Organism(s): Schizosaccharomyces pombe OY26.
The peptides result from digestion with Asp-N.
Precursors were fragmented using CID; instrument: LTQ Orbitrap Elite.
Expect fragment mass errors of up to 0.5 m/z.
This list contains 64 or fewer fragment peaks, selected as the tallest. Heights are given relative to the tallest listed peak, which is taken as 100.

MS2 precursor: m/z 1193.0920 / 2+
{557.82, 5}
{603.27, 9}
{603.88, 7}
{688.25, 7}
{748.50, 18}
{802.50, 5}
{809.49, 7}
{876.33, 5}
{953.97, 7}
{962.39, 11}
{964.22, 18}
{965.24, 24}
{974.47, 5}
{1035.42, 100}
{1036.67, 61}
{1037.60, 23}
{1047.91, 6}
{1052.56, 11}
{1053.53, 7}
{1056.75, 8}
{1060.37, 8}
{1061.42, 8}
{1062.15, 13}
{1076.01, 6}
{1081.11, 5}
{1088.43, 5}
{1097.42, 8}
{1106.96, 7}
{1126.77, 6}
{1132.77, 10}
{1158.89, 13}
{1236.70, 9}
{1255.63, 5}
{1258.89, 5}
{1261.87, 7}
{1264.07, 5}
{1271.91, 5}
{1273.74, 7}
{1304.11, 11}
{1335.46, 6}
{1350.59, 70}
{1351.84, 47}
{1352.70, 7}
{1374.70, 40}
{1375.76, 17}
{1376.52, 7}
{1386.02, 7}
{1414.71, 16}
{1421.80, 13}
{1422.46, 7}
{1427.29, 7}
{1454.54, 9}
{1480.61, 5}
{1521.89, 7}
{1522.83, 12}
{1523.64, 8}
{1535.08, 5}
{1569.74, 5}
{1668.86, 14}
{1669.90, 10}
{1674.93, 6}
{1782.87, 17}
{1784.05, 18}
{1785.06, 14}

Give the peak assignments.
* 1035.42 = b9
* 1350.59 = y12
* 1374.70 = b12
* 1784.05 = b15 iso1
* 964.22 = b8
* 1375.76 = b12 iso1
* 1782.87 = b15
* 1668.86 = b14
* 1421.80 = y13
* 1669.90 = b14 iso1
* 1132.77 = b10
* 603.27 = y6
* 1236.70 = y11-NH3
* 1521.89 = b13

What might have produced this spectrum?
DVGFERFLAPEIFFNPEIASS [very strong]

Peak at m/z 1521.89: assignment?
The peak at m/z 1521.89 belongs to b13, i.e. the first 13 residues (DVGFERFLAPEIF), charge 1+.

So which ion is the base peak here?
You are looking at b9 at m/z 1035.42, which corresponds to the first 9 residues (DVGFERFLA), charge 1+.